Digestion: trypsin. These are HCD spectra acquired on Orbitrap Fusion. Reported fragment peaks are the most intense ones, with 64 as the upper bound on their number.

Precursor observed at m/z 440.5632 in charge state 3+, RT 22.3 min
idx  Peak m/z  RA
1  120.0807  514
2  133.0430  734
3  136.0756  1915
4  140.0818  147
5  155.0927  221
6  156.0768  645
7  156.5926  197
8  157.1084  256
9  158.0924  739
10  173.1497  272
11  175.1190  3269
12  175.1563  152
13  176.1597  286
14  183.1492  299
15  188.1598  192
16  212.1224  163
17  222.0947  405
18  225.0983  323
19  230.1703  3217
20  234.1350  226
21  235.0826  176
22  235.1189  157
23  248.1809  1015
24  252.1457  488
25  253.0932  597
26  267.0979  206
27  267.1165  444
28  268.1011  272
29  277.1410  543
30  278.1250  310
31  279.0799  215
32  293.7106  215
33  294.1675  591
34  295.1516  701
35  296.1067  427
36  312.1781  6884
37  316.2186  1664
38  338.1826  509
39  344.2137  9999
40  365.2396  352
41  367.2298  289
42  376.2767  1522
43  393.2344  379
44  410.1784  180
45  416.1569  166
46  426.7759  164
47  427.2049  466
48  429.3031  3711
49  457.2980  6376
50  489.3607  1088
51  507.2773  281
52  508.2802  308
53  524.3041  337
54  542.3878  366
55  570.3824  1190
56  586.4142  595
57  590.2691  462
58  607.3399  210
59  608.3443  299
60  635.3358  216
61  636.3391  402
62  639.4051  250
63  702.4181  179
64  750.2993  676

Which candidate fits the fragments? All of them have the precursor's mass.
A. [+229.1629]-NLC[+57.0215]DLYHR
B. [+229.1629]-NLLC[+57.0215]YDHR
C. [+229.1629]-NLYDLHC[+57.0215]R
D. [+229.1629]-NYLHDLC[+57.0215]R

Answer: B

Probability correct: 0.99
Fragment annotation: 133.0430 -> imm. C(cam), 136.0756 -> imm. Y, 156.5926 -> y(2)^2, 157.1084 -> y(1)-18, 158.0924 -> y(1)-17, 175.1190 -> y(1), 225.0983 -> DH-28 internal, 230.1703 -> whole tag, 253.0932 -> DH internal, 294.1675 -> y(2)-18, 295.1516 -> y(2)-17, 312.1781 -> y(2), 316.2186 -> a(1), 344.2137 -> b(1), 410.1784 -> y(3)-17, 416.1569 -> YDH internal, 427.2049 -> y(3), 429.3031 -> a(2), 457.2980 -> b(2), 542.3878 -> a(3), 570.3824 -> b(3), 590.2691 -> y(4), 750.2993 -> y(5)